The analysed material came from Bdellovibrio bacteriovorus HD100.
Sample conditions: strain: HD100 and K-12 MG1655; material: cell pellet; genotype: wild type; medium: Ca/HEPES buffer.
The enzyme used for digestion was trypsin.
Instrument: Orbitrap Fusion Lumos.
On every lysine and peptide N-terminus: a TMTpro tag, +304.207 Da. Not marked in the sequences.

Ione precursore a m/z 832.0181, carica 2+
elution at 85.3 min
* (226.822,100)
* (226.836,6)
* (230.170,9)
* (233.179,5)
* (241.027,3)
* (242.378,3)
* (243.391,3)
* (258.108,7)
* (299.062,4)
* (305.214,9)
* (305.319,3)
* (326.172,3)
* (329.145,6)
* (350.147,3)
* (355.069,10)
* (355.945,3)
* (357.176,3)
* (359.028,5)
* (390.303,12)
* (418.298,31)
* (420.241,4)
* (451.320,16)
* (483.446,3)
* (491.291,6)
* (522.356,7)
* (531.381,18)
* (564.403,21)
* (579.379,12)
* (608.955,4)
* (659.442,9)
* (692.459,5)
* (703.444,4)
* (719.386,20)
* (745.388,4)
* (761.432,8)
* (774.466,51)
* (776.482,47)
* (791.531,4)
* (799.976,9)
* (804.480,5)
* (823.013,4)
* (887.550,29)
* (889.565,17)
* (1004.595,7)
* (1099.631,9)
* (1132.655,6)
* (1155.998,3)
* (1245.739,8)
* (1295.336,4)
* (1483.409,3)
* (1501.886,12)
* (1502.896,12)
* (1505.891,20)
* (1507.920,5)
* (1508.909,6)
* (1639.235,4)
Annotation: cleaved tag (305.21), internal DLP (326.17), internal LQD (357.18), a1 (390.30), b1 (418.30), y1 (451.32), b2 (531.38), y2 (564.40), b3 (659.44), b4 (774.47), y4 (776.48), p-H2O^2 (823.01), b5 (887.55), y5 (889.57), y6 (1004.60), b7 (1099.63), y7 (1132.66), y8 (1245.74)
Best candidate: LLQDLPDLK (0.99)
Chemical formula: C64[13C]14H133N13[15N]4O21
Calculated mass: 1662.0213 Da
Error: +0.2 ppm
Matched intensity: 47%
Species: Bdellovibrio bacteriovorus
Precursor neutral mass: 1662.022 Da
Stretches of unproven order: P6-D7